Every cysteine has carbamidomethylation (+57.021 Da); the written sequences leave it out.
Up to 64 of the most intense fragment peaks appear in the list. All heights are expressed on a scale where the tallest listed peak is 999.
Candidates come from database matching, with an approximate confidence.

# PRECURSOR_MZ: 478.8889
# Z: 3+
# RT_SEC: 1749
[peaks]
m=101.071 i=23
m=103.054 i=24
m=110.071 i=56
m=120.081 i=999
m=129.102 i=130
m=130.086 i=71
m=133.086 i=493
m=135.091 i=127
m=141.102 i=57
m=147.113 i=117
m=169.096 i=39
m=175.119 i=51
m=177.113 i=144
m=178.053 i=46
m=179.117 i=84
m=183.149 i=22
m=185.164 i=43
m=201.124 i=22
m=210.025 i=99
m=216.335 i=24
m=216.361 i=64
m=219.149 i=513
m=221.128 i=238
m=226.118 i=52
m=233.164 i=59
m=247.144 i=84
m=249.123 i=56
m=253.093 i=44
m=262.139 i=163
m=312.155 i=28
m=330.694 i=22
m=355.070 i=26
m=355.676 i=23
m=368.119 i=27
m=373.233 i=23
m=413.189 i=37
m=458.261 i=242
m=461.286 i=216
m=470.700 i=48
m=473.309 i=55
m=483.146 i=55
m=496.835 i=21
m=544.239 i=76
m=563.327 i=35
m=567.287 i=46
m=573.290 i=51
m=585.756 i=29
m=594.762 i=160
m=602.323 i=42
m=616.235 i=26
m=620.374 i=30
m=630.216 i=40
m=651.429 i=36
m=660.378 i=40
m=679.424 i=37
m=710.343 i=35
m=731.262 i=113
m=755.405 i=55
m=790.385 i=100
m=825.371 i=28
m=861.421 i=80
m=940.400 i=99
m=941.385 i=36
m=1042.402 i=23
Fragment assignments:
147.113 → y1+
262.139 → y2+
458.261 → y4+
573.290 → y5+
710.343 → y6+
355.676 → y6++
825.371 → y7+
413.189 → y7++
940.400 → y8+
470.700 → y8++
544.239 → y9++
594.762 → y10++
247.144 → b2+
129.102 → y1-H2O+
130.086 → y1-NH3+
585.756 → y10-H2O++
219.149 → a2+
201.124 → int. VT
221.128 → int. TF-CO
249.123 → int. TF
253.093 → int. DH
312.155 → int. DPV
368.119 → int. DDH
483.146 → int. DDHD
110.071 → imm H
120.081 → imm F
Peptide: FVTFDDHDPVDK, 99%
Mods: none; Chemical formula: C65H91N15O22; Calculated monoisotopic mass: 1433.6463 Da; Precursor mass error: -1.0 ppm; Matched intensity: 57%; Backbone bonds with an ion: 9 of 11; Protein match: Heterogeneous nuclear ribonucleoproteins A2/B1 (HNRNPA2B1, P22626); Location: 157-168; Protein's organism: Homo sapiens; Precursor neutral mass: 1433.645 Da; Residues whose order the peaks leave open: F1-V2, P9-V10

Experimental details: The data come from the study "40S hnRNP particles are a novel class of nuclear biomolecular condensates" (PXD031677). Species of origin: Homo sapiens. Digestion: trypsin.